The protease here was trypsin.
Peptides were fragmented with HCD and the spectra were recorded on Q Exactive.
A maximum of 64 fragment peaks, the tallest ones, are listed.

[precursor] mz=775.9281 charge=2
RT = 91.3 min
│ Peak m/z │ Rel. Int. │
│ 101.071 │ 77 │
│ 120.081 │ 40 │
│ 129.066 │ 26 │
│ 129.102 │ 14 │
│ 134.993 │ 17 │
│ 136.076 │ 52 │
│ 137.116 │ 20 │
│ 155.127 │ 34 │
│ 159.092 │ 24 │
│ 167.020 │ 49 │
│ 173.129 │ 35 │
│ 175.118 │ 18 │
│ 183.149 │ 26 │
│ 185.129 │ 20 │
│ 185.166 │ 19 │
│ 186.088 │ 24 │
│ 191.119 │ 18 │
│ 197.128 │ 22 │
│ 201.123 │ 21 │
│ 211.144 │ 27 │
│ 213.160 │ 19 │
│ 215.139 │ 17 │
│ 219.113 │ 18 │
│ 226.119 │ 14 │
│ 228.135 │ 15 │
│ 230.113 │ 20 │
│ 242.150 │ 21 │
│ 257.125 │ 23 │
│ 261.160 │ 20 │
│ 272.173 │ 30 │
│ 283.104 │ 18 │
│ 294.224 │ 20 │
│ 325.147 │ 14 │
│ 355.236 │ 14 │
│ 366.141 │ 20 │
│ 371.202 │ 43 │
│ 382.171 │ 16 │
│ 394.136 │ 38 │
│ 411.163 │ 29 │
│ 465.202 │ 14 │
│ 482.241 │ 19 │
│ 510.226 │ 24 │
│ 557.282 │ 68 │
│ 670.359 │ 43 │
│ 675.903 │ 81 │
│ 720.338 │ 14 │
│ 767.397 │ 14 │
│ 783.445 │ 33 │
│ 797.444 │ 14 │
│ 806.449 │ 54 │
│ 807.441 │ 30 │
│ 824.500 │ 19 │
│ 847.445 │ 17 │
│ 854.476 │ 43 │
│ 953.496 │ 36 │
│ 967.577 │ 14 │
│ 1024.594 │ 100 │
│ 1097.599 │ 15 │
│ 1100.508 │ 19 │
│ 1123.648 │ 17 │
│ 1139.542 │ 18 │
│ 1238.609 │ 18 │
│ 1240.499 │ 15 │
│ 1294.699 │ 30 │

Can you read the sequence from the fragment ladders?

With a charge of 2+, the precursor at m/z 775.9281 amounts to 1549.842 Da as a neutral molecule.

y series, C-terminal residue first, counted from water plus a proton (19.018):
y1 155.127: +136.109 = K(+8.01)
y3 371.202: +216.075 = possibly C + L/I, or D + T, or E + S
y4 557.282: +186.080 = W
y5 670.359: +113.077 = L/I
y6 783.445: +113.086 = L/I
y7 854.476: +71.031 = A
y8 967.577: +113.101 = L/I
y9 1024.594: +57.017 = G
y10 1123.648: +99.054 = V
y12 1294.699: +171.051 = possibly G + N
Whole peptide (MH+) minus the last y ion: 256.15 = possibly K + Q

b ions: N-terminus first, starting mass one proton (1.007):
b? 129.066: +128.059 = possibly Q, or A + G
b? 257.125: +128.059 = Q

Together the steps give [128.059]Q[171.051]VGLALLW[216.075]K(+8), with each open stretch written as its mass. I and L are not distinguished.

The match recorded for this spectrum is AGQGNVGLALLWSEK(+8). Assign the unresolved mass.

- AG: calculated 128.059, observed 128.059
- GN: calculated 171.064, observed 171.051
- SE: calculated 216.075, observed 216.075
The peptide's calculated mass is 1549.834 Da.

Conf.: 0.99
Identified fragments:
- y9+, 1024.594
- a2+, 101.071
- y4+, 557.282
- y5+, 670.359
- y3+, 371.202
- y7+, 854.476
- y1+, 155.127
- y6+, 783.445
- y12+, 1294.699
- b5-NH3+, 411.163
- b2+, 129.066
- b6-NH3+, 510.226
- immonium W, 159.092
- b3+, 257.125
- internal-GLA, 242.150
- y1-H2O+, 137.116
- y10+, 1123.648
- y8+, 967.577
- p-NH3++, 767.397
- internal-GLAL, 355.236